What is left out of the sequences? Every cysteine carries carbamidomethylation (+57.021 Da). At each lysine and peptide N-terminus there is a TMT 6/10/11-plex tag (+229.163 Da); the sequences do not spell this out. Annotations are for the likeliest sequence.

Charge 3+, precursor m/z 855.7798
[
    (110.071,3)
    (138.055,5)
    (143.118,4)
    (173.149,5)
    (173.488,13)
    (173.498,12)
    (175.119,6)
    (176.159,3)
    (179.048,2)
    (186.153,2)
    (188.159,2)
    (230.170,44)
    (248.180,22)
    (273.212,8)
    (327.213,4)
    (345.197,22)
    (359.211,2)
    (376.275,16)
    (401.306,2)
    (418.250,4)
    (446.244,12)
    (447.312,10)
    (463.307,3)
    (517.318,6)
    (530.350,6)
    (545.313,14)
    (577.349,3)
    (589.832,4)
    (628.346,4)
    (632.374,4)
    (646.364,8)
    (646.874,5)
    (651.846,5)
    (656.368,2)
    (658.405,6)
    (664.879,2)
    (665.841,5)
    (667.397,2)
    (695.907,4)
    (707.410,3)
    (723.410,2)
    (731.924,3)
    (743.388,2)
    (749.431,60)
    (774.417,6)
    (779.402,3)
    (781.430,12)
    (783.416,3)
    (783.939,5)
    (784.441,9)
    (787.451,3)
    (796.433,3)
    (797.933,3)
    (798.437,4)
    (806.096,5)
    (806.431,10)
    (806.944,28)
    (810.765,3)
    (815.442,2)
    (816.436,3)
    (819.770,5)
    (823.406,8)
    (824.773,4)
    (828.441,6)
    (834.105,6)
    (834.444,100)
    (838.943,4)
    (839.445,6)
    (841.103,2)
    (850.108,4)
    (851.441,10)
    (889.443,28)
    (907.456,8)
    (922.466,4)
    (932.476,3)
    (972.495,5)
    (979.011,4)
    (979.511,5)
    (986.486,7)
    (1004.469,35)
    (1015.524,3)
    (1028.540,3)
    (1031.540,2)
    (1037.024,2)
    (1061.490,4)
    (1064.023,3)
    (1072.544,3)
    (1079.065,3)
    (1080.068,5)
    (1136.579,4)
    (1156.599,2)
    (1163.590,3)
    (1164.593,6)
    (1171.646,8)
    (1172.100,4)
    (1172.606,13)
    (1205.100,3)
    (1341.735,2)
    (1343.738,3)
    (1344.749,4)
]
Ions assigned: [(230.170, "cleaved tag"), (327.213, "int. GIR"), (345.197, "b1"), (376.275, "y1"), (418.250, "a2"), (446.244, "b2"), (447.312, "y2"), (517.318, "a3"), (530.350, "y3-CH4SO"), (545.313, "b3"), (628.346, "b4-H2O"), (646.364, "b4"), (658.405, "y4-CH4SO"), (665.841, "b10++"), (749.431, "y12-CH4SO++"), (774.417, "b5"), (781.430, "y12++"), (787.451, "y5-CH4SO"), (806.944, "y13-CH4SO++"), (834.444, "p-CH4SO+++"), (838.943, "y13++"), (839.445, "y13++ isotope"), (850.108, "p-NH3+++"), (851.441, "y5"), (889.443, "b6"), (922.466, "b15++"), (986.486, "b16++"), (1004.469, "b7"), (1061.490, "b8"), (1171.646, "y9-CH4SO")]
Candidates, best first:
1) DTVTQDN[Deamidated]GIRPSSLEQM[Oxidation]AK, 99%
Molecular formula: C101[13C]8H183N27[15N]2O39S | Monoisotopic mass: 2564.3158 Da | Mass error: +0.7 ppm | Matched intensity: 61% | Protein's organism: Sus scrofa | Observed mass: 2564.318 Da

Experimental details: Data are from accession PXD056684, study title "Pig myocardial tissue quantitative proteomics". organism=Sus scrofa domesticus. Proteolysis: trypsin. Recorded with HCD fragmentation (instrument: Orbitrap Fusion).